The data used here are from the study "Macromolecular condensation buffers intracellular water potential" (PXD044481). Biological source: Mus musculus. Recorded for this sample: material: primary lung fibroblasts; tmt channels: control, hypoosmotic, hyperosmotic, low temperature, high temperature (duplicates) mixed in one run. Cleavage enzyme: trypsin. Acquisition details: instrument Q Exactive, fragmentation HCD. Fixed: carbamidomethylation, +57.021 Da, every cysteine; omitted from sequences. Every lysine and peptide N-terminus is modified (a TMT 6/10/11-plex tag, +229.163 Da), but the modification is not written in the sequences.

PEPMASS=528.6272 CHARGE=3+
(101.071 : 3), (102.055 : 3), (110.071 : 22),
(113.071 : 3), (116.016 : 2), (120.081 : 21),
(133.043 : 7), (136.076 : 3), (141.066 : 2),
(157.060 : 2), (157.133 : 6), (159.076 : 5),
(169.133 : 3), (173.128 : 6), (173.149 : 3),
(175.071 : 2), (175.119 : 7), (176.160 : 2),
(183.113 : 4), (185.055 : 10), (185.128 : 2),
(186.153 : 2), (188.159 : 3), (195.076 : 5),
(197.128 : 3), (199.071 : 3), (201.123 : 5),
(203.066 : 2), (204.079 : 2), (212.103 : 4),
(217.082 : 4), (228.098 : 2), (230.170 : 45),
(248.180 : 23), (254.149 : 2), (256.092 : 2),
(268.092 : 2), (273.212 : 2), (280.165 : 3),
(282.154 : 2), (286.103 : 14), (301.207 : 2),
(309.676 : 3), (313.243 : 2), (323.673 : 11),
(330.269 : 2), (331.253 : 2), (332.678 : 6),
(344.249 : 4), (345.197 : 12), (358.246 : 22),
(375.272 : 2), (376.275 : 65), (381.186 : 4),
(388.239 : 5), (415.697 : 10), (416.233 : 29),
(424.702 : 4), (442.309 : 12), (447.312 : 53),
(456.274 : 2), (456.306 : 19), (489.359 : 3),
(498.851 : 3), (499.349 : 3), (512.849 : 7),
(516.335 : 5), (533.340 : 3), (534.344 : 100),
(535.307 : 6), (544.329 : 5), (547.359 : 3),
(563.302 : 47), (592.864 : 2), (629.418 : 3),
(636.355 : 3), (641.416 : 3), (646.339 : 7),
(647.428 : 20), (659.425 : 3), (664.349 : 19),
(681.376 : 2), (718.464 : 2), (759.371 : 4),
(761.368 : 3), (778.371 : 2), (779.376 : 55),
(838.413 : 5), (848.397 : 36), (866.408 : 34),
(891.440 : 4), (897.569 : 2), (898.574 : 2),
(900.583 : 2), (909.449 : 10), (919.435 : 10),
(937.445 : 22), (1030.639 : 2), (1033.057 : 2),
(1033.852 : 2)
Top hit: DAFTDSALSAK (99%)
Modified residues: only the fixed ones
Molecular formula: C64[13C]8H116N14[15N]2O23
Theoretical neutral mass: 1582.8608 Da
Error: -0.7 ppm
Intensity explained: 69%
Bonds covered: 10 of 10
Protein's organism: Mus musculus
Residues the ladder does not order: none
Ions assigned: F immonium (120.081), SA-H2O internal (141.066), AL-CO internal (157.133), SA internal (159.076), LS-CO internal (173.128), DS-CO internal (175.071), LS-H2O internal (183.113), DS-H2O internal (185.055), AL internal (185.128), TD-H2O internal (199.071), LS internal (201.123), DS internal (203.066), TD internal (217.082), tag ion (230.170), b1 (345.197), y1 (376.275), a2 (388.239), b2 (416.233), y2 (447.312), y3-H2O (516.335), y3 (534.344), a3 (535.307), b3 (563.302), y4-H2O (629.418), a4 (636.355), b4-H2O (646.339), y4 (647.428), b4 (664.349), y5 (718.464), b5-H2O (761.368), b5 (779.376), a6 (838.413), b6-H2O (848.397), b6 (866.408), a7 (909.449), b7-H2O (919.435), b7 (937.445)